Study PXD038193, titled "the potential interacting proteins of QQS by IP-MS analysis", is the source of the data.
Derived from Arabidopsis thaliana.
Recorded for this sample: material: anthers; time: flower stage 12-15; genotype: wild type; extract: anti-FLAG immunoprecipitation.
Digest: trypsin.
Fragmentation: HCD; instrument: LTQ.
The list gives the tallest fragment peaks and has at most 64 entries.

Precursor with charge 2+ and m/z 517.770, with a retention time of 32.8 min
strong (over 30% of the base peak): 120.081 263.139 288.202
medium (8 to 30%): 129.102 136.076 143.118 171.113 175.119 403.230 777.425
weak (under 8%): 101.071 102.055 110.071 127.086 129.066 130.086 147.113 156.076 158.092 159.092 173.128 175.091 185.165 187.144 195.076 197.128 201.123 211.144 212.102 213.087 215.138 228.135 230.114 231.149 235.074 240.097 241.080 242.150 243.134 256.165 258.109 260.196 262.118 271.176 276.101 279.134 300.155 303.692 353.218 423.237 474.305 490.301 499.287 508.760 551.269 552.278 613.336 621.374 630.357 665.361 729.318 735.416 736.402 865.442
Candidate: QEFNIDLR
Posterior probability: 98%
Alternatives: none in contention
PTMs: none | Cleavages seen: 5 of 7 | Neutral mass: 1033.525 Da | Order not fixed by the main ion series: Q1-E2, N4-I5
Identified fragments:
* 101.071 = a1
* 102.055 = Imm-E
* 120.081 = Imm-F
* 158.092 = y1-17
* 175.119 = y1
* 230.114 = a2
* 240.097 = b2-18
* 241.080 = b2-17
* 258.109 = b2
* 271.176 = y2-17
* 288.202 = y2
* 403.230 = y3
* 499.287 = y4-17
* 508.760 = precursor-18^2+
* 613.336 = y5-17
* 630.357 = y5
* 729.318 = b6-18
* 777.425 = y6